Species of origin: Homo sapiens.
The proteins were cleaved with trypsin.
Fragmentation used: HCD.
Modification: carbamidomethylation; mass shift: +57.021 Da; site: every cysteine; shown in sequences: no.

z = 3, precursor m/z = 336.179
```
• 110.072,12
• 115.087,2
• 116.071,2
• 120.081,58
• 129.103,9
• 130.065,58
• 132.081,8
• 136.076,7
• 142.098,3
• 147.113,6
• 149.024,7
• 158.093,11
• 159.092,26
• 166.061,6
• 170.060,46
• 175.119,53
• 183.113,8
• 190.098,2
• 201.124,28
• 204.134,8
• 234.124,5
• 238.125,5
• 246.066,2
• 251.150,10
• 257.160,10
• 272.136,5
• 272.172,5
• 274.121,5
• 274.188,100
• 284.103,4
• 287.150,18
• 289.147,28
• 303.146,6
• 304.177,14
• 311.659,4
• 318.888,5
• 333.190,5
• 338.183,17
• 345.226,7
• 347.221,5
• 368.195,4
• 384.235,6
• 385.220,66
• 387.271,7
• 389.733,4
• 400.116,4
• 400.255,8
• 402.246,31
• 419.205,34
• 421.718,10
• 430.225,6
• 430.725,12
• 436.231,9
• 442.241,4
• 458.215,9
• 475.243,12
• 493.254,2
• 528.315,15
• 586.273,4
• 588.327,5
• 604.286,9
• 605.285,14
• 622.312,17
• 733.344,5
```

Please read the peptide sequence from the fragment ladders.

Precursor: m/z 336.179; charge: 3+; neutral mass: 1005.515 Da.

y series from the C-terminal end, starting value H2O + H+ (19.018):
y1 175.119: +156.101 = R
y2 274.188: +99.069 = V
y3 402.246: +128.058 = Q
y4 588.327: +186.081 = W
Beyond the last y ion, up to the whole peptide (MH+): 418.20 = a gap, left open

b ions read from the N-terminal end; the starting point is a proton (1.007):
b2 304.177: +303.170 = perhaps F + R (order unknown)
b3 419.205: +115.028 = D
b4 605.285: +186.080 = W
b5 733.344: +128.059 = Q
The whole peptide (MH+ - H2O) lies 255.17 above the last b ion, matching perhaps R + V (order unknown)

Sequence with mass gaps: [303.170 Da]DWQVR.

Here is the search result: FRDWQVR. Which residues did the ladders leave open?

FR weighs 303.170, for the gap of 303.170.
Its calculated mass is 1005.514 Da, and the precursor gives 1005.515.

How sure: near certain
Assigned peaks: immonium F = 120.08, y1-NH3 = 158.09, immonium W = 159.09, y1 = 175.12, y2-NH3 = 257.16, RD internal = 272.14, y2 = 274.19, b2-NH3 = 287.15, b4^2 = 303.15, b2 = 304.18, y3-H2O = 384.24, y3-NH3 = 385.22, y3 = 402.25, b3 = 419.21, y6-NH3^2 = 421.72, RDW internal = 458.22, RDWQ internal = 586.27, y4 = 588.33, b4 = 605.29, b5 = 733.34